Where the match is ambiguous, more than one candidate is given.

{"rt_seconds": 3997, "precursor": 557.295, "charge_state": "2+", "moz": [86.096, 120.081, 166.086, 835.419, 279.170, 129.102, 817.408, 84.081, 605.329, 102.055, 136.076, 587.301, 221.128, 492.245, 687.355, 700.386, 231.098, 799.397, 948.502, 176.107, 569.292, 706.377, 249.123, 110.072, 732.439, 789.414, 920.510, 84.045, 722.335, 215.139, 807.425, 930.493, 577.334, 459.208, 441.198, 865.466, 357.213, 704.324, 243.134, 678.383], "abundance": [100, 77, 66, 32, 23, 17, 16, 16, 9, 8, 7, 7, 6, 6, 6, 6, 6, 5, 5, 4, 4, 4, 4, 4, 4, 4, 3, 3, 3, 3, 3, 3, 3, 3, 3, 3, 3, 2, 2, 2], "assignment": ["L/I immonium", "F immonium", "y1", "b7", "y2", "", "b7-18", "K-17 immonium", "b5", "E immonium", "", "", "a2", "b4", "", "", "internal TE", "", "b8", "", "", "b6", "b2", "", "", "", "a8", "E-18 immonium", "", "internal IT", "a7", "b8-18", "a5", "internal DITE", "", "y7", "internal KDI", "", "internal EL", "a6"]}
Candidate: FTKDITELF, 99%
Modified residues: none; Monoisotopic mass: 1112.5754 Da; Intensity explained: 84%; Cleavages seen: 6 of 8; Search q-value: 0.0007; Taxon: Homo sapiens; Residues whose order the peaks leave open: F1-T2, K3-D4

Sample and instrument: Species listed for the study: Homo sapiens and Human immunodeficiency virus 1. Sample conditions: strain: CD4.221-C*12:02; material: B lymphoblastoid cells; treatment: HIV-1 NL4-3 PolV472A infection; genotype: virus Pol V472A mutant; time: 3 days post infection; extract: HLA class I peptides (W6/32 immunoprecipitation); fraction: even fraction pool. The peptides under study were measured in the absence of a protease digestion step. The mass spectrometer was Q Exactive HF.